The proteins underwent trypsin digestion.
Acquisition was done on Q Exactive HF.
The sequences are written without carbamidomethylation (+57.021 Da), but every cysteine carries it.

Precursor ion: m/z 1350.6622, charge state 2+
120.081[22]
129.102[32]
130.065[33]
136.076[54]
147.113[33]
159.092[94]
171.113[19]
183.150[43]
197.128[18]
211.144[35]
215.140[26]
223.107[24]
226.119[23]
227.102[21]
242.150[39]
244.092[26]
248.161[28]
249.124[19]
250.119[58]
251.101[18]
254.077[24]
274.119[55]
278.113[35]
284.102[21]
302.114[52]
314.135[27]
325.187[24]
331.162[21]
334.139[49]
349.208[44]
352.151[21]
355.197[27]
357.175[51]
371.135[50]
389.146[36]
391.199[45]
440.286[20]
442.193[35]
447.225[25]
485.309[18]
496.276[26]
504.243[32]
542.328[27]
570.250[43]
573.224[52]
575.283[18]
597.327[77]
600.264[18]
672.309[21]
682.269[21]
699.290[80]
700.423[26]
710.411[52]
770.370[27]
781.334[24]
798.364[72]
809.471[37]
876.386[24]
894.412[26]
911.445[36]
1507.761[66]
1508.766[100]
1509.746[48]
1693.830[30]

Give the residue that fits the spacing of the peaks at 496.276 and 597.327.
The gap equals 101.051 and corresponds to threonine (T), which has a residue mass of 101.048.

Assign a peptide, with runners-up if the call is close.
- DWSYTLGALWPTDQQEVITFTTK (99%)

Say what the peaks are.
  147.113 y1 +K
  248.161 y2 +T
  349.208 y3 +T
  496.276 y4 +F
  597.327 y5 +T
  710.411 y6 +I
  809.471 y7 +V
  1507.761 y13
  1693.830 y14 +W
  302.114 b2 +DW
  389.146 b3 +S
  894.412 b8
  129.102 y1-H2O
  284.102 b2-H2O
  371.135 b3-H2O
  876.386 b8-H2O
  274.119 a2
  242.150 internal-LGA
  314.135 internal-PTD
  334.139 internal-SYT-H2O
  352.151 internal-SYT
  357.175 internal-QEV
  442.193 internal-PTDQ
  570.250 internal-PTDQQ
  699.290 internal-PTDQQE
  120.081 imm(F)
  136.076 imm(Y)
  159.092 imm(W)
  1508.766 y13 13C

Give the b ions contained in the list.
b2, b3 and b8.

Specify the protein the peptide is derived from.
Phage protein (PMI3474, B4F2P1, Proteus mirabilis), residues 23 to 45.

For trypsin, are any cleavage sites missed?
Missed sites: 0.

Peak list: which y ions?
y1, y2, y3, y4, y5, y6, y7, y13 and y14.